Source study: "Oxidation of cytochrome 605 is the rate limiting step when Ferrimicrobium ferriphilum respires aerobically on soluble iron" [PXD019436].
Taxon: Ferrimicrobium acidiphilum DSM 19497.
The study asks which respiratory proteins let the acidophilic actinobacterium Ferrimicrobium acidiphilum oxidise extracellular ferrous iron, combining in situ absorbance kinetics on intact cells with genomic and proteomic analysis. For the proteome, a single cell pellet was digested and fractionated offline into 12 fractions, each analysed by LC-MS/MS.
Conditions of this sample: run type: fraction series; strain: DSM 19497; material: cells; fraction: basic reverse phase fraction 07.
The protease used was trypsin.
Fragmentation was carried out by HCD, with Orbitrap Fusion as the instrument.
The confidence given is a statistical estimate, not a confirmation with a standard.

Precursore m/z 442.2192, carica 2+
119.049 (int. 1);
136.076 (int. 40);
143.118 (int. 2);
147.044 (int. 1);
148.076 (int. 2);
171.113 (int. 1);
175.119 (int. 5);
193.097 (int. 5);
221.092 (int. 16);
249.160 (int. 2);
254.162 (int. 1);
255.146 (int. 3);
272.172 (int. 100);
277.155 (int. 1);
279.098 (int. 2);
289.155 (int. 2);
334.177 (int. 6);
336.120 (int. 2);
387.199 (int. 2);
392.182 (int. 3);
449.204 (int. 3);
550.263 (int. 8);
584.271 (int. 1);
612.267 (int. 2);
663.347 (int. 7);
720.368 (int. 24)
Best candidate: YGLYDPR
Estimated confidence: 99%
Precursor mass error: +0.3 ppm; Intensity explained: 97%; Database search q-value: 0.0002; Observed mass: 882.424 Da
Peak annotations: 272.172 is y2 | 136.076 is imm. Y | 720.368 is y6 | 221.092 is b2 | 550.263 is y4 | 663.347 is y5 | 334.177 is b3 | 175.119 is y1 | 193.097 is a2 | 392.182 is internal-LYD | 449.204 is internal-GLYD | 255.146 is y2-NH3 | 249.160 is internal-LY-CO | 387.199 is y3 | 612.267 is b5 | 279.098 is internal-YD | 143.118 is internal-GL-CO | 171.113 is internal-GL | 254.162 is y2-H2O | 277.155 is internal-LY | 584.271 is a5